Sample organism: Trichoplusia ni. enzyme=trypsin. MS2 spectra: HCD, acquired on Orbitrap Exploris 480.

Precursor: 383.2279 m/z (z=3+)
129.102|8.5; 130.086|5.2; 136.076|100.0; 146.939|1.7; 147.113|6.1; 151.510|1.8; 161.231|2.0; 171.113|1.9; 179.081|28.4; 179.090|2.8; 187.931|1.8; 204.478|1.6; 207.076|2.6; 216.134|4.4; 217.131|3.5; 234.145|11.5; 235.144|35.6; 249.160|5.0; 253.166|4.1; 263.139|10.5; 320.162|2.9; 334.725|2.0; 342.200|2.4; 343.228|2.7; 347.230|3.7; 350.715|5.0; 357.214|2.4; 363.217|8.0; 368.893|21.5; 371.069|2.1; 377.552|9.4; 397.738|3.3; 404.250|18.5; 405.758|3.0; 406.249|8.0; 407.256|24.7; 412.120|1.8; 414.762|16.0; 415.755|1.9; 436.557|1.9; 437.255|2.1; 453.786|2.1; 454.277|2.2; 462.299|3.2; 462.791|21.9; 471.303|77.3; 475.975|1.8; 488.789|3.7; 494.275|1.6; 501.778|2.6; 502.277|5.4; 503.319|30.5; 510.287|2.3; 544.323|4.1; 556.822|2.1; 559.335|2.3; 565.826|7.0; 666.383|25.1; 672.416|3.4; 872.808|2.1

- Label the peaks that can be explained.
  m/z 129.102: y1-H2O
m/z 130.086: y1-NH3
m/z 136.076: Y immonium
m/z 147.113: y1
m/z 179.081: a1
m/z 207.076: b1
m/z 320.162: b2
m/z 377.552: prec-NH3+++
m/z 406.249: y6-NH3++
m/z 414.762: y6++
m/z 437.255: b6++
m/z 462.791: y7-NH3++
m/z 471.303: y7++
m/z 559.335: y4
m/z 672.416: y5

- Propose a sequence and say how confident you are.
  (carb)-YIRIQRQK
Estimated probability: 85%
Also possible: none

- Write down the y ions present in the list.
  y1, y4, y5, y6 and y7.

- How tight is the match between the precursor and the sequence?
  Error -0.3 ppm vs. calculated m/z 383.2280.

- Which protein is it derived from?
  60S ribosomal protein L7a (LOC113494564, A0A7E5VKL9), residues 62 to 69.

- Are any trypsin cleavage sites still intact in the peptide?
  Yes, 2: after R3 and R6.